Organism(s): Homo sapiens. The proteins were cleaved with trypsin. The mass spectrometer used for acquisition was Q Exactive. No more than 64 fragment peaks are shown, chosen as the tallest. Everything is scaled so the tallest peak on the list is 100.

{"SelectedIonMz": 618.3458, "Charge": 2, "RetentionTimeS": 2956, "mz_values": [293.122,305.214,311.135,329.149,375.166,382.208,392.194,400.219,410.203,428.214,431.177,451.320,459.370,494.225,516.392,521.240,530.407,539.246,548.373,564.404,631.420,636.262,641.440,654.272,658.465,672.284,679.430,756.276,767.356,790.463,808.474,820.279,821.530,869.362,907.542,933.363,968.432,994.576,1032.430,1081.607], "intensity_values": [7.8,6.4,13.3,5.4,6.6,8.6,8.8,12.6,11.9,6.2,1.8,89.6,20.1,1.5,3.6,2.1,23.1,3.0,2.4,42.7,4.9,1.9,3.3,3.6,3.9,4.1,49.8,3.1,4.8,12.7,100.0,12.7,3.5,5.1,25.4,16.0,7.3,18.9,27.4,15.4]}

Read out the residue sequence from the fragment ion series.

The 2+ precursor at m/z 618.3458 corresponds to a neutral mass of 1234.677 Da.

y series | from C-terminus | start H2O + H+ (19.018):
y1 451.320: +432.302 = K(+304.21)
y2 564.404: +113.084 = L/I
y3 679.430: +115.026 = D
y4 808.474: +129.044 = E
y5 907.542: +99.068 = V
y6 994.576: +87.034 = S
y7 1081.607: +87.031 = S
Interval from the last y ion to the full peptide (MH+): 154.08 = a mass that would fit G + P

b series, reading in from the N-terminus, initial value a proton (1.007):
b? 329.149: +328.142 = a stretch that the mass alone does not identify
b? 428.214: +99.065 = V
b? 672.284: +244.070 = a mass that would fit D + E, or M(+15.99) + P
MH+ minus water minus the last b ion: 545.39 = a mass that would fit K(+304.21) + L/I

That gives [154.08 Da]SSVEDLK(+304.21); these steps do not settle the rest. Any L could be I.

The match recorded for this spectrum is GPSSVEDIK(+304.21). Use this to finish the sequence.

154.08 = GP (calculated 154.074)
Peptide mass: 1234.673 Da (calculated).

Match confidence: near certain
Labelled peaks:
ion	m/z
tag ion	305.21
b4-H2O	311.14
b4	329.15
a5	400.22
b5-H2O	410.20
b5	428.21
int(SVED)	431.18
y1	451.32
b6-H2O	539.25
y2	564.40
b7-H2O	654.27
b7	672.28
y3	679.43
b8-H2O	767.36
y4-H2O	790.46
y4	808.47
y5	907.54
y6	994.58
y7	1081.61